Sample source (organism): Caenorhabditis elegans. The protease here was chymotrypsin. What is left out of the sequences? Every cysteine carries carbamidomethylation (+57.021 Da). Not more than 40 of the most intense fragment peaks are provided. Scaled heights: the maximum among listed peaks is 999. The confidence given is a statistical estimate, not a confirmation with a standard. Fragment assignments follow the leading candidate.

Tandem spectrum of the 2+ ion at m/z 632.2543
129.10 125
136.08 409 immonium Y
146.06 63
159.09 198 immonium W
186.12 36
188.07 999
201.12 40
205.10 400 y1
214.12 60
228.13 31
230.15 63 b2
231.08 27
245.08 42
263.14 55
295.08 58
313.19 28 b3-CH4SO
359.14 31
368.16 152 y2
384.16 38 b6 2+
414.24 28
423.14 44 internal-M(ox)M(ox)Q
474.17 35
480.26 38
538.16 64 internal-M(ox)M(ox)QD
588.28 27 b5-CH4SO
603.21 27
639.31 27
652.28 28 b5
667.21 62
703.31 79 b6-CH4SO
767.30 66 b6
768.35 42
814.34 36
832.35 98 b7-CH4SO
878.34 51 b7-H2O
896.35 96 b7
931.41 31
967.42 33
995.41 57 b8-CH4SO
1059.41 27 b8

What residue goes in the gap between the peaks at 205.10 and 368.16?
Delta = 163.06; match: tyrosine (Y) (residue mass 163.06).

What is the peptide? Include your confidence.
TKM(ox)M(ox)QDEYW
Chance of being right: 0.99

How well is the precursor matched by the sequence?
The calculated m/z is 632.2547, so the error is -0.6 ppm.